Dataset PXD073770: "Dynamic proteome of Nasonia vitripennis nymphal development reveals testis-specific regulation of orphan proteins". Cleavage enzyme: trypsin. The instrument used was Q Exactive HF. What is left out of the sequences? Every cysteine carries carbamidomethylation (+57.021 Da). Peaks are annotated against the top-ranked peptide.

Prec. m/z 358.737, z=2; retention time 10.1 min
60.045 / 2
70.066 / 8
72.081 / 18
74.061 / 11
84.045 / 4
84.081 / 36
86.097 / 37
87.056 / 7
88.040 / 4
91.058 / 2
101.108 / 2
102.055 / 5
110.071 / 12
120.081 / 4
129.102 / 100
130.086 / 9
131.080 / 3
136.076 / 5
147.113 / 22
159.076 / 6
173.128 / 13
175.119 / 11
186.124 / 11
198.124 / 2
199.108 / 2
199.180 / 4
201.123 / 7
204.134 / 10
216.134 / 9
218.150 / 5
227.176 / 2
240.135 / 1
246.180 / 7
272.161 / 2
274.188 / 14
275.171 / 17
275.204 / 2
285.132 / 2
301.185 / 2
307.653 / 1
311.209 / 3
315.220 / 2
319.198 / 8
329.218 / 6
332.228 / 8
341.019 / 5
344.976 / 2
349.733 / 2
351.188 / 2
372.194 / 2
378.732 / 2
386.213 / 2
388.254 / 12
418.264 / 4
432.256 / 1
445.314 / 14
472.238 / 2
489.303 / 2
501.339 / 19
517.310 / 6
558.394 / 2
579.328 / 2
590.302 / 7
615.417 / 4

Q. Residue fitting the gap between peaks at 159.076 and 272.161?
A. The interval measures 113.085 and matches leucine or isoleucine (L/I), residue mass 113.084.

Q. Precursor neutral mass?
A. 715.459 Da. Working: subtract the proton mass 1.00728 from the m/z, then multiply by 2.

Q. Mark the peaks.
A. 147.11 [y1 +K]; 275.20 [y2 +K]; 332.23 [y3 +G]; 445.31 [y4 +I]; 558.39 [y5 +I]; 615.42 [y6 +G]; 159.08 [b2 +TG]; 272.16 [b3 +I]; 129.10 [y1-H2O]; 130.09 [y1-NH3]; 74.06 [a1]; 131.08 [a2]; 349.73 [parent-H2O++]; 84.08 [imm K-NH3]; 86.10 [imm L/I]; 101.11 [imm K]

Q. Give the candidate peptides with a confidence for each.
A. TGIIGKK
Match probability: 0.95
Likely co-fragmented peptide: SKLIAGK, charge 2, m/z 358.74; its peaks: 204.13 [y2]; 216.13 [b2]; 275.17 [y3]; 329.22 [b3]; 388.25 [y4]; 501.34 [y5]